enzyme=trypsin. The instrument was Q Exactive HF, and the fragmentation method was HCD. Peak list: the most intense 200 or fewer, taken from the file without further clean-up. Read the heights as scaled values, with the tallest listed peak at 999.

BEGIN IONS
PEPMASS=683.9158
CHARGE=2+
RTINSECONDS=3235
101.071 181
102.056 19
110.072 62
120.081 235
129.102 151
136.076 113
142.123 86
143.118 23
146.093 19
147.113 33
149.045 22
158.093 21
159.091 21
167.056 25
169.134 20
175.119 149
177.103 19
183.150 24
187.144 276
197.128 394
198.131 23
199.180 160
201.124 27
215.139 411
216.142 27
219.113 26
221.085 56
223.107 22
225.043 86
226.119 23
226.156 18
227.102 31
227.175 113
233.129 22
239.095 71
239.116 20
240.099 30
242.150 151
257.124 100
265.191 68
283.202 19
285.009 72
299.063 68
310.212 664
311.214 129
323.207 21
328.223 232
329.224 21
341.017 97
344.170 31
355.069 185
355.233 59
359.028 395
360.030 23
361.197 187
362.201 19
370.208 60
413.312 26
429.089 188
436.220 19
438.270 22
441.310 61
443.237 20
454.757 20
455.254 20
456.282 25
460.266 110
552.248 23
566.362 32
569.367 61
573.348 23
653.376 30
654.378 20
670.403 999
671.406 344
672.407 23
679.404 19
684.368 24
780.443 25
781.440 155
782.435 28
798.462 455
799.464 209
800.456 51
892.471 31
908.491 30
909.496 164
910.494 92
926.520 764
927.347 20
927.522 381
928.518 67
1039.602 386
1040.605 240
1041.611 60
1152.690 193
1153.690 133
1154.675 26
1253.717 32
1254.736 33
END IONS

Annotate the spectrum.
101.071 = Imm-Q, 158.093 = y1-NH3, 159.091 = Imm-W, 175.119 = y1, 187.144 = a2, 197.128 = b2-H2O, 198.131 = b2-H2O isotope, 199.180 = internal LL-CO, 215.139 = b2, 216.142 = b2 isotope, 226.119 = internal QP, 227.175 = internal LL, 242.150 = internal LQ, 257.124 = internal QQ, 310.212 = b3-H2O, 311.214 = b3-H2O isotope, 328.223 = b3, 329.224 = b3 isotope, 344.170 = y2-NH3, 355.233 = internal LLQ, 361.197 = y2, 362.201 = y2 isotope, 370.208 = internal LQQ, 413.312 = a4, 438.270 = internal QPLV, 441.310 = b4, 443.237 = y3-NH3, 456.282 = internal TLLQ, 460.266 = y3, 569.367 = b5, 573.348 = y4, 653.376 = y5-NH3, 654.378 = y5-NH3 isotope, 670.403 = y5, 671.406 = y5 isotope, 672.407 = y5 2nd isotope, 781.440 = y6-NH3, 798.462 = y6, 799.464 = y6 isotope, 909.496 = y7-NH3, 910.494 = y7-NH3 isotope, 926.520 = y7, 927.522 = y7 isotope, 928.518 = y7 2nd isotope, 1039.602 = y8, 1040.605 = y8 isotope, 1041.611 = y8 2nd isotope, 1152.690 = y9, 1153.690 = y9 isotope

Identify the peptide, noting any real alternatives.
ITLLQQPLVWR
Est. probability: 0.99
Alternatives: none in contention

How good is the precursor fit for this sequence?
The calculated m/z is 683.9139, so the error is +2.8 ppm.

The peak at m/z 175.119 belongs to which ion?
The peak at m/z 175.119 belongs to y1, i.e. the last residue (R), charge 1+.

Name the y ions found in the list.
y1, y2, y3, y4, y5, y6, y7, y8 and y9.

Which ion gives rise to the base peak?
The ion y5 accounts for m/z 670.403: the last 5 residues (PLVWR), charge 1+.